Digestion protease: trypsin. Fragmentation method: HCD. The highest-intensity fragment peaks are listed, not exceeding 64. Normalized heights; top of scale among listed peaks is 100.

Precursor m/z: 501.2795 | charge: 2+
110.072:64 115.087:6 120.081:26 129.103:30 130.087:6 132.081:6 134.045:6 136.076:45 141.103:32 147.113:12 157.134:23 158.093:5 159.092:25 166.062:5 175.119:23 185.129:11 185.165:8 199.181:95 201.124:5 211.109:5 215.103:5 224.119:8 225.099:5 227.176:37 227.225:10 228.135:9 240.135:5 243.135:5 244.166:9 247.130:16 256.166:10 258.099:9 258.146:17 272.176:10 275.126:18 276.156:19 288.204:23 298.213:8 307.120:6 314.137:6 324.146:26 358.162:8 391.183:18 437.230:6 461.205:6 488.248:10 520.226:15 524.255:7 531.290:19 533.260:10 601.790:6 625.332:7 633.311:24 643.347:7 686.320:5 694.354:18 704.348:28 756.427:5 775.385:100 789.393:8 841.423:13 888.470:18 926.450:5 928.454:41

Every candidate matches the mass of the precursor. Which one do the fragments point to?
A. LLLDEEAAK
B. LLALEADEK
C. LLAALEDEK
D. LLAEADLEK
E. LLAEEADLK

Option C: LLAALEDEK. The counts of b and y ions that match are 4 for A, 8 for B, 10 for C, 7 for D and 6 for E.

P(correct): 0.99
What each peak is: 129.103 = y1-H2O | 130.087 = y1-NH3 | 147.113 = y1 | 199.181 = a2 | 227.176 = b2 | 256.166 = int LAA | 258.146 = y2-H2O | 276.156 = y2 | 298.213 = b3 | 358.162 = int LED | 391.183 = y3 | 520.226 = y4 | 633.311 = y5 | 704.348 = y6 | 775.385 = y7 | 888.470 = y8
Apparently also in the isolation window: IWHHSFYNELR [z=3] - 175.119 = y1 | 288.204 = y2 | 437.230 = b3 | 531.290 = y4 | 694.354 = y5 | 841.423 = y6 | 928.454 = y7